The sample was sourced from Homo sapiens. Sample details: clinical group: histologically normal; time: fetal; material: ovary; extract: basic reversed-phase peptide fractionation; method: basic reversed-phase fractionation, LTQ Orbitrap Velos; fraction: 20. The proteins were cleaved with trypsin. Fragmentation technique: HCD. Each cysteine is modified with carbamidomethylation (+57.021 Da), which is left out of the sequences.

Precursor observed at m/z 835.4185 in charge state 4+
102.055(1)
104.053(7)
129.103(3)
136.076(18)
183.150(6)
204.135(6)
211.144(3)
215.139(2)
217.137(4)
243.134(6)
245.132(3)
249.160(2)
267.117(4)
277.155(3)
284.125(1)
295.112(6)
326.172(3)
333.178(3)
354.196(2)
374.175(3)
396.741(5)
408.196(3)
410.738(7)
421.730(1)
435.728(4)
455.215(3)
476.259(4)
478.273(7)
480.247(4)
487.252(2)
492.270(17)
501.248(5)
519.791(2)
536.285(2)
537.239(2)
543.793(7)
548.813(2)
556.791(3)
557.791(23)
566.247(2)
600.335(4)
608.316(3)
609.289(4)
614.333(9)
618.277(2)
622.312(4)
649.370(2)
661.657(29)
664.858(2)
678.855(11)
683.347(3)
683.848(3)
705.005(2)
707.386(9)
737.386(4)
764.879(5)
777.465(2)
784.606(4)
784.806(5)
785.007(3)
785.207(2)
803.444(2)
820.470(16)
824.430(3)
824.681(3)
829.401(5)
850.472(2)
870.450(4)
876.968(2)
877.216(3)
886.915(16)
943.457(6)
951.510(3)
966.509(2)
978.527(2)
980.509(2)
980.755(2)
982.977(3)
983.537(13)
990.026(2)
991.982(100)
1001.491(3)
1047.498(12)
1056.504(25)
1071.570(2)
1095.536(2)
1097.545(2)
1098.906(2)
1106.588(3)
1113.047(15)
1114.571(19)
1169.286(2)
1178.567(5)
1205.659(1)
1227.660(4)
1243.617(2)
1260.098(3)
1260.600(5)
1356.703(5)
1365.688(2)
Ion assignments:
* 991.982 = y16(2+)
* 661.657 = y16(3+)
* 1056.504 = y17(2+)
* 557.791 = b9(2+)
* 1114.571 = b9
* 136.076 = Y immonium
* 492.270 = b8(2+)
* 820.470 = b7
* 886.915 = y14(2+)
* 1113.047 = y18(2+)
* 983.537 = b8
* 1047.498 = y17-H2O(2+)
* 678.855 = b11(2+)
* 614.333 = b10(2+)
* 707.386 = b6
* 410.738 = b7(2+)
* 104.053 = M immonium
* 943.457 = y15(2+)
* 204.135 = y2
* 243.134 = int LE
* 295.112 = int YM
* 183.150 = int PI-CO
* 1178.567 = y19(2+)
* 829.401 = y13(2+)
* 764.879 = y12(2+)
* 1260.600 = y20(2+) M+1
* 1356.703 = b11
* 480.247 = y4
* 1227.660 = b10
* 217.137 = int MI-CO
* 737.386 = y6
* 267.117 = int YM-CO
* 609.289 = y5
* 374.175 = int MIE
* 608.316 = b5
* 683.848 = y11(2+) M+1
* 326.172 = int PID
* 683.347 = y11(2+)
* 408.196 = int IYM
* 455.215 = int EPID
* 1260.098 = y20(2+)
* 245.132 = int MI
* 129.103 = y1-H2O
* 982.977 = y16-H2O(2+)
* 211.144 = int PI
* 277.155 = int IY
* 333.178 = y3
* 1106.588 = y9
* 354.196 = b6(2+)
* 537.239 = int YMIE
* 978.527 = y8
* 1097.545 = b9-NH3
* 215.139 = int LE-CO
* 803.444 = b7-NH3
* 850.472 = y7
* 1365.688 = y11
* 249.160 = int IY-CO
* 618.277 = int PIDEY
* 966.509 = b8-NH3
* 1205.659 = y10
* 102.055 = E immonium
Match: (carb)-KHGLEVIYMIEPIDEYCVQQLKEFEGK - near certain, 99%
Molecular formula: C150H232N36O46S2
Calculated mass: 3337.6363 Da
Precursor mass error: +2.6 ppm
Matched intensity: 81%
Taxon: Homo sapiens
Measured neutral mass: 3337.645 Da
Residues the ladder does not order: K1-E5, G26-K27